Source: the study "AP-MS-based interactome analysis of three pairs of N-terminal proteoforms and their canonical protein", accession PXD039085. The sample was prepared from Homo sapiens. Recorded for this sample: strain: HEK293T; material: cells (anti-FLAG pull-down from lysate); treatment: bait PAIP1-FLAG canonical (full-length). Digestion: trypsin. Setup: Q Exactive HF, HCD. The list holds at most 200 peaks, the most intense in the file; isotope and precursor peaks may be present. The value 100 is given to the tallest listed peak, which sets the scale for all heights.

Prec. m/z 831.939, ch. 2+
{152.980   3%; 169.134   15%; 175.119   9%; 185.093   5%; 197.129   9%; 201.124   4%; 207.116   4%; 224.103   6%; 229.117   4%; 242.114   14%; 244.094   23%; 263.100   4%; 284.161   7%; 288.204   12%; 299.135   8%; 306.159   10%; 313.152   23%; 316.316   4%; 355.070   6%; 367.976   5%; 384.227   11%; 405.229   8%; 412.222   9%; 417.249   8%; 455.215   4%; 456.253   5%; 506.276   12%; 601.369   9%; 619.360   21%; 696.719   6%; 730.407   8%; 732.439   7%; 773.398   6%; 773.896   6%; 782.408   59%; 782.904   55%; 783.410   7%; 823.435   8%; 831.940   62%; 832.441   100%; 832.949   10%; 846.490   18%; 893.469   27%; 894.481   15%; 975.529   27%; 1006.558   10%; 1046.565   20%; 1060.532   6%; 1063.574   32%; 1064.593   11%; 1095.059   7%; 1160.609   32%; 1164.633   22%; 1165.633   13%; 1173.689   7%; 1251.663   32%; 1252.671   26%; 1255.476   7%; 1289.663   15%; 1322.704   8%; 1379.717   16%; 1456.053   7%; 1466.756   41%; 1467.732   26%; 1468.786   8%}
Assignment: VPSGASTGIYEALELR
P(correct): 99%
Mods: none
Elemental formula: C73H119N19O25
Calculated monoisotopic mass: 1661.8625 Da
Explained intensity: 68%
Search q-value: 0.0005
Identified fragments: a2 at 169.134; y1 at 175.119; int PS at 185.093; b2 at 197.129; int PSG-18 at 224.103; int PSG at 242.114; b3 at 284.161; y2 at 288.204; int PSGA at 313.152; a5 at 384.227; b5 at 412.222; y3 at 417.249; y5 at 601.369; y6 at 730.407; y15-18^2 at 773.398; y15-18^2 isotope at 773.896; y15^2 at 782.408; y15^2 isotope at 782.904; y15^2 2nd isotope at 783.410; parent-17^2 at 823.435; parent^2 at 831.940; parent^2 isotope at 832.441; parent^2 2nd isotope at 832.949; y7 at 893.469; y8 at 1006.558; y9-17 at 1046.565; y9 at 1063.574; y10 at 1164.633; y10 isotope at 1165.633; y11 at 1251.663; y11 isotope at 1252.671; y12 at 1322.704; y13 at 1379.717; y14 at 1466.756